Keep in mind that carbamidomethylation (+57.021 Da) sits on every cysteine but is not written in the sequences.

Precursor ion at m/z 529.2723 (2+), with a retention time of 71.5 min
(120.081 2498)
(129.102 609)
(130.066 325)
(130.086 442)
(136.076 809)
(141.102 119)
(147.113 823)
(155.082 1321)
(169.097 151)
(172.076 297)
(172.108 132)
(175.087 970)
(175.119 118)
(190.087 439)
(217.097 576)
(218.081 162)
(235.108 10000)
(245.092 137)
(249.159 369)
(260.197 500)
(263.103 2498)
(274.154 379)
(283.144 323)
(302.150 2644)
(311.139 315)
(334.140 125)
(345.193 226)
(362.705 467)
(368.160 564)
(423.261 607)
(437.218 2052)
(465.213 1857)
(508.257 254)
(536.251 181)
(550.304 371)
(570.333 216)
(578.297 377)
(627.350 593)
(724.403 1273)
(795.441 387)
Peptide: DFAPGFYIK
Reliability: very high
PTMs: none; Theoretical neutral mass: 1056.5280 Da; Mass error: +1.9 ppm; Share of listed intensity explained: 81%; Cleavages seen: 7 of 8; Protein's organism: Treponema denticola; Measured neutral mass: 1056.530 Da; Residues whose order the peaks leave open: D1-F2
Annotated peaks:
235.11  a2
302.15  internal-PGF
120.08  Imm-F
263.10  b2
465.21  internal-PGFY
155.08  internal-PG
724.40  y6
147.11  y1
136.08  Imm-Y
129.10  y1-H2O
423.26  y3
627.35  y5
368.16  internal-GFY
260.20  y2
362.71  y6^2
130.09  y1-NH3
795.44  y7
578.30  internal-PGFYI
283.14  internal-FY-CO
311.14  internal-FY
570.33  y4
169.10  internal-AP
245.09  b2-H2O
334.14  b3
141.10  internal-AP-CO

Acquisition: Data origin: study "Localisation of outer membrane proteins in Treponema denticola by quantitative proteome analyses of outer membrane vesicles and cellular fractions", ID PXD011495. The material is from Treponema denticola ATCC 35405. Label-free proteomics of Treponema denticola outer membrane vesicles and cellular fractions to localise outer membrane proteins and lipoproteins. Whole cell samples are compared with other fractions across replicates. Sample details: strain: ATCC 35405. Proteins were subjected to digestion with trypsin. Which instrument? Q Exactive.